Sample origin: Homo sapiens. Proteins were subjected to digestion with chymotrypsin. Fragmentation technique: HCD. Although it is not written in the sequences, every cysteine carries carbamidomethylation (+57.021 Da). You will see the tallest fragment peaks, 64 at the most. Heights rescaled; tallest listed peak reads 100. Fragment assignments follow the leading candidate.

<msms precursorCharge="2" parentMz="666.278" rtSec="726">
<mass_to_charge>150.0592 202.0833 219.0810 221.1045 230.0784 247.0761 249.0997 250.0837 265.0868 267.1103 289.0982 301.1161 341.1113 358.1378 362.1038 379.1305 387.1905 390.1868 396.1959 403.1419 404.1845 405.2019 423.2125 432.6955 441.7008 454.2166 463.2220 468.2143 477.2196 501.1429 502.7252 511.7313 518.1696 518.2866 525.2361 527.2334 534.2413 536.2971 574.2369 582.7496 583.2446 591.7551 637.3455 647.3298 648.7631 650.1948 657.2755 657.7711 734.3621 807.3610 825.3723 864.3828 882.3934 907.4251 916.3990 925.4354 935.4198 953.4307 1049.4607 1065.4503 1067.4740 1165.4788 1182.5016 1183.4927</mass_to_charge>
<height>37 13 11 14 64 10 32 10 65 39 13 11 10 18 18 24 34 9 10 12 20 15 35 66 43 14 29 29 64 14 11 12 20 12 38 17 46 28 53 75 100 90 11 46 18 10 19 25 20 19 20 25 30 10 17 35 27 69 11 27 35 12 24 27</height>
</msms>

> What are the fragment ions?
[(150.06, "y1"), (202.08, "internal ND-CO"), (230.08, "internal ND"), (247.08, "y2-H2O"), (249.10, "b2-H2O"), (265.09, "y2"), (267.11, "b2"), (289.10, "internal CGA"), (301.12, "internal AND"), (358.14, "internal GAND"), (362.10, "y3-NH3"), (379.13, "y3"), (403.14, "internal CGAN"), (404.18, "b6-H2O(2+)"), (405.20, "b3-H2O"), (423.21, "b3"), (432.70, "b7-H2O(2+)"), (441.70, "b7(2+)"), (468.21, "b8-H2O(2+)"), (477.22, "b8(2+)"), (518.29, "b4-H2O"), (525.24, "b9-H2O(2+)"), (534.24, "b9(2+)"), (536.30, "b4"), (582.75, "b10-H2O(2+)"), (583.24, "b10-NH3(2+)"), (591.76, "b10(2+)"), (647.33, "b5-H2O"), (650.19, "y6-NH3"), (657.28, "precursor-H2O(2+)"), (657.77, "precursor-NH3(2+)"), (807.36, "b6-H2O"), (825.37, "b6"), (864.38, "b7-H2O"), (882.39, "b7"), (925.44, "a8"), (935.42, "b8-H2O"), (953.43, "b8"), (1049.46, "b9-H2O"), (1065.45, "y9"), (1067.47, "b9"), (1165.48, "b10-NH3"), (1182.50, "b10")]

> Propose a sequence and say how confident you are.
EHRLECGANDM (confidence 99%)